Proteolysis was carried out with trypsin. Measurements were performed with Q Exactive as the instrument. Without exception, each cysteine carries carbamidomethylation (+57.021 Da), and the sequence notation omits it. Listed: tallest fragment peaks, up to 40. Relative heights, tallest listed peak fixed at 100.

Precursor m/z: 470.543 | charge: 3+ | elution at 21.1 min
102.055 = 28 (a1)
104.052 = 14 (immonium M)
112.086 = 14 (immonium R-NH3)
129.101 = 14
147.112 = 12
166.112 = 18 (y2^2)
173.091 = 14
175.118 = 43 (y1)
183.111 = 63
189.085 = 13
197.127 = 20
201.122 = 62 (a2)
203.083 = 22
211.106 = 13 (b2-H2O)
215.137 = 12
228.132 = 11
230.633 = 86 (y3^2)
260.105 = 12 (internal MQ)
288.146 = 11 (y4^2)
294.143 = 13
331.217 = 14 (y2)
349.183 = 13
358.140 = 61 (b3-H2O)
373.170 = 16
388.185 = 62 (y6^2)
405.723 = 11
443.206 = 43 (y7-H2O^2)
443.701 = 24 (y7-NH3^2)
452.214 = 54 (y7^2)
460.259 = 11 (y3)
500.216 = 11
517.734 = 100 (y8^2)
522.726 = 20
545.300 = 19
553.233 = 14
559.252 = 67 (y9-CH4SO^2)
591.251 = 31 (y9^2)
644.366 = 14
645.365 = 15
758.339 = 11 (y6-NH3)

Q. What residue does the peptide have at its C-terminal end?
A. Arginine (R).

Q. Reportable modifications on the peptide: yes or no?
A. Yes. Reportable: oxidation on M3.

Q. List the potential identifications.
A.
- EVM[+15.9949]MQAEDERR: confident, 99%

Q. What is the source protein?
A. Myosin-10-like (myh14, A0A671X9Y8), residues 1913 to 1923.

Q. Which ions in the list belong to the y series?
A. y1, y2, y3, y4, y6, y7, y8 and y9.